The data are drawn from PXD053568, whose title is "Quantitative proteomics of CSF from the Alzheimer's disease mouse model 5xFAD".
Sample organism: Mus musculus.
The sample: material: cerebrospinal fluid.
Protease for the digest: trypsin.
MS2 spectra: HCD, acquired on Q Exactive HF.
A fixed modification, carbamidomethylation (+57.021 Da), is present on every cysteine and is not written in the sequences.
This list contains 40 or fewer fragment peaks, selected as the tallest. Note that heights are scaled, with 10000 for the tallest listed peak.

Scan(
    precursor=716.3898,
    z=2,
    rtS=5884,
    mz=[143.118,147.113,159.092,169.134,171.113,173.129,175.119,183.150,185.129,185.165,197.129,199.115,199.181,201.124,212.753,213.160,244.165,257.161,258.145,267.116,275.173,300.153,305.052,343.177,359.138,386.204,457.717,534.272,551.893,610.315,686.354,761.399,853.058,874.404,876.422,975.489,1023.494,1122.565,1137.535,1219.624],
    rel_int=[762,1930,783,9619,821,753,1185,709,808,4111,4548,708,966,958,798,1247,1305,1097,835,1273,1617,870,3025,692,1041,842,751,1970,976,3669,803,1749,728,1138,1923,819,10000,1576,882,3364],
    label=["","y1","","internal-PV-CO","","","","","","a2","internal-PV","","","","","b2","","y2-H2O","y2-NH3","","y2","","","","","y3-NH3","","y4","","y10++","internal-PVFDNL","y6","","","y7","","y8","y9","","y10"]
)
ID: VLPVFDNLMQQK
P(correct): 0.99
Not ruled out: none close
PTMs: none; Molecular formula: C65H106N16O18S; Theoretical neutral mass: 1430.7592 Da; Error: +4.1 ppm; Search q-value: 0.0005; Observed mass: 1430.765 Da; Order taken from the database: V1-L2, N7-L8, M9-Q10